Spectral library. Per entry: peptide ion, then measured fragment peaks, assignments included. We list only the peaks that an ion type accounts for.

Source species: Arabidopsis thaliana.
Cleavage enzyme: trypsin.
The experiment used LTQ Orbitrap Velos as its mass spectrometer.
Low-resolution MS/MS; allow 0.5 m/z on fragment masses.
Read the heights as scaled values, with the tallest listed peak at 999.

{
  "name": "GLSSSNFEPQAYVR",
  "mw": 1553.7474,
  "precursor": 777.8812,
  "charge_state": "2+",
  "Mz": [437.2, 508.2, 529.3, 675.4, 676.3, 733.4, 734.4, 805.3, 822.4, 862.5, 863.6, 919.5, 1009.5, 1010.7, 1118.5, 1123.7, 1380.7],
  "intensity": [59, 45, 40, 99, 113, 999, 337, 88, 129, 352, 155, 50, 180, 63, 52, 114, 37],
  "ann": ["y3", "y4", "b6-17", "b7-18", "b7-17", "y6", "y6 iso1", "b8-17", "b8", "y7", "y7 iso1", "b9", "y8", "y8 iso1", "b11", "y9", "b13"]
}
Match confidence: almost certain, 99%

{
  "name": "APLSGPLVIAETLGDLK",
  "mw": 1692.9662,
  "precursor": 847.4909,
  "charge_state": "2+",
  "Mz": [426.3, 432.3, 636.5, 646.4, 647.4, 717.4, 735.5, 763.7, 838.6, 919.7, 959.5, 960.6, 1048.7, 1058.8, 1268.8, 1269.9, 1325.8, 1326.8, 1412.9, 1413.9, 1434.9, 1525.9],
  "intensity": [125, 133, 152, 224, 108, 180, 298, 179, 999, 145, 953, 343, 223, 299, 695, 401, 584, 343, 504, 431, 100, 120],
  "ann": ["b5", "y4", "b7", "y6", "y6 iso1", "b8-18", "b8", "y15^2+", "precursor-18^2+", "b10", "y9", "y9 iso1", "b11", "y10", "y12", "y12 iso1", "y13", "y13 iso1", "y14", "y14 iso1", "b15", "y15"]
}
Match confidence: almost certain, 99%